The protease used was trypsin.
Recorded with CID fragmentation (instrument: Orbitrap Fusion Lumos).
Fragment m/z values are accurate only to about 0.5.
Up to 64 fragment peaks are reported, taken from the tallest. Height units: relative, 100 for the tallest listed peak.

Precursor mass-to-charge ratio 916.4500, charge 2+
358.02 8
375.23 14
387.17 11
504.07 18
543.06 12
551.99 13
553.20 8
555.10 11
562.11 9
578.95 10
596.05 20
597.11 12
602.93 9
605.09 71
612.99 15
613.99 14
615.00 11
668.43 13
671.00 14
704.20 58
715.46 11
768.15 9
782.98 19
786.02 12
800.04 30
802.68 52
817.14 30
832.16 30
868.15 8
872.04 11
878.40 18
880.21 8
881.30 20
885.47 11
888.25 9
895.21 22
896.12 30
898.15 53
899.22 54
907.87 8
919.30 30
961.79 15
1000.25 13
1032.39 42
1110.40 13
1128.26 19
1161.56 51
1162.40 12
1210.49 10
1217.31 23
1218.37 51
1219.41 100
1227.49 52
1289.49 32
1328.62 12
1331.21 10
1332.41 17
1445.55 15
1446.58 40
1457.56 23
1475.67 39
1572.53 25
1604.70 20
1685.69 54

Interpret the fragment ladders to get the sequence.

The precursor sits at m/z 916.4500 with charge 2+, so the neutral mass is 1830.885 Da.

Reading the y ions from the C-terminus, with water plus a proton (19.018) as the start:
y ion 375.23: +356.21 = a gap that could be C(+125.05) + K/Q
y ion 504.07: +128.84 = E
y ion 605.09: +101.02 = T
y ion 704.20: +99.11 = V
y ion 832.16: +127.96 = K/Q
y ion 919.30: +87.14 = S
y ion 1032.39: +113.09 = L/I
y ion 1161.56: +129.17 = E
y ion 1289.49: +127.93 = K/Q
y ion 1475.67: +186.18 = a gap that could be W, or A + D, or E + G, or S + V
y ion 1604.70: +129.03 = E
From the final y ion to the full peptide (MH+): 227.19 = a gap that could be A + R, or K/Q + V, or L/I + N

b ladder (N-terminus first), start = proton (1.007):
b ion 543.06: +542.05 = a gap, left open
b ion 671.00: +127.94 = K/Q
b ion 800.04: +129.04 = E
b ion 1000.25: +200.21 = a gap that could be A + E, or L/I + S, or T + V
b ion 1128.26: +128.01 = K/Q
b ion 1227.49: +99.23 = V
b ion 1328.62: +101.13 = T
b ion 1457.56: +128.94 = E
b ion 1572.53: +114.97 = D
b ion 1685.69: +113.16 = L/I
Subtracting water and the last b ion from MH+: 128.19 = K/Q

Sequence with mass gaps: [gap 227.19]E[gap 186.18](K/Q)ELS(K/Q)VTEDL(K/Q). Leu and Ile weigh the same, so both are written L.

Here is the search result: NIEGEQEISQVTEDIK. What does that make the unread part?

227.19 = NI (calculated 227.127)
186.18 = GE (calculated 186.064)
Calculated mass 1830.885 Da; observed 1830.885 Da.

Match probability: 99%
Marked peaks:
y5: 605.09
y6: 704.20
b15: 1685.69
y14²⁺: 802.68
b11: 1227.49
y10: 1161.56
y9: 1032.39
y13: 1475.67
y11: 1289.49
y8: 919.30
b7: 800.04
y7: 832.16
b14: 1572.53
b13: 1457.56
b8-H2O: 895.21
y14: 1604.70
b7-NH3: 782.98
b10: 1128.26
y4: 504.07
b6: 671.00
y3: 375.23
b9: 1000.25
b10-H2O: 1110.40
b12: 1328.62
y10 isotope: 1162.40
b5: 543.06
b11-NH3: 1210.49
y3-NH3: 358.02